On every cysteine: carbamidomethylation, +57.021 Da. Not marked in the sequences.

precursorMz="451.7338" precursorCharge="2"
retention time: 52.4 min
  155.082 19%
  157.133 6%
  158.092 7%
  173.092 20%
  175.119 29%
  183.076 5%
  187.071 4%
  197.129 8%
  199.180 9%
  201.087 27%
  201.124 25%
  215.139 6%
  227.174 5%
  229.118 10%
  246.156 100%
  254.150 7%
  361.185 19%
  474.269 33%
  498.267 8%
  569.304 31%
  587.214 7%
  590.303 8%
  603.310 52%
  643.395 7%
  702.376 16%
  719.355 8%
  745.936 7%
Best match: EAVEIDAR
Confidence: 0.99
Alternatives: -
Formula: C37H63N11O15
Monoisotopic mass: 901.4505 Da
Intensity explained: 72%
Backbone bonds with an ion: 6 of 7
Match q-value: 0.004
Peak identities:
m/z 158.092: y1-NH3
m/z 173.092: a2
m/z 175.119: y1
m/z 183.076: b2-H2O
m/z 187.071: internal DA
m/z 201.087: b2
m/z 201.124: internal VE-CO
m/z 229.118: internal VE
m/z 246.156: y2
m/z 361.185: y3
m/z 474.269: y4
m/z 603.310: y5
m/z 702.376: y6

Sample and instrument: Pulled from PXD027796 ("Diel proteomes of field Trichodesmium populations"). The sample: organism: Trichodesmium; material: colonies of mixed morphology; setting: open ocean surface, subtropical Atlantic; extract: SDS protein extract, tryptic digest. Proteolysis: trypsin. Mass spectrometer: Q Exactive HF.